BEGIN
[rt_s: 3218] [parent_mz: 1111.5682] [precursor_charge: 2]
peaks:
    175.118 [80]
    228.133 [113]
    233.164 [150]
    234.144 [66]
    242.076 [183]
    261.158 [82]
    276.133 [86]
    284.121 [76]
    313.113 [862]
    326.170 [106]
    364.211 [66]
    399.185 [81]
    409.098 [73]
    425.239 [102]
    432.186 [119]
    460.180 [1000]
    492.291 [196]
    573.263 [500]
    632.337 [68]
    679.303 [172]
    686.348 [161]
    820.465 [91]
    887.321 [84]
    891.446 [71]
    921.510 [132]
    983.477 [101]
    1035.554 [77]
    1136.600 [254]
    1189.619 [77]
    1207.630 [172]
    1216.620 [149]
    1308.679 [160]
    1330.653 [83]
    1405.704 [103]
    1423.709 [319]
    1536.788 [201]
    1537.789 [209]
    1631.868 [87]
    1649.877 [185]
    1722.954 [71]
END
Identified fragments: 175.118: y1; 228.133: int(AGV); 233.164: int(FI-CO); 242.076: b3; 261.158: int(FI); 276.133: int(GAF); 313.113: b4; 432.186: a5; 460.180: b5; 492.291: y4; 573.263: b6; 686.348: b7; 820.465: y8; 921.510: y9; 1035.554: y10; 1136.600: y11; 1189.619: y12-H2O; 1207.630: y12; 1308.679: y13; 1405.704: y14-H2O; 1423.709: y14; 1536.788: y15; 1537.789: y15 isotope; 1631.868: y16-H2O; 1649.877: y16
Candidate peptides:
1. SN(-nh3)GAFILIDTATNTTAGVGFIR	70%
Neutral mass: 2221.122 Da

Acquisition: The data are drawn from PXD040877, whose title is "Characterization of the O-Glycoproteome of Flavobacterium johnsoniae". Taxonomy: Flavobacterium johnsoniae UW101. Experimental condition: strain: UW101; material: soluble fraction; extract: SDS-PAGE gel bands, trypsin digest. The digest was prepared with trypsin. Data were collected on Orbitrap Fusion Lumos.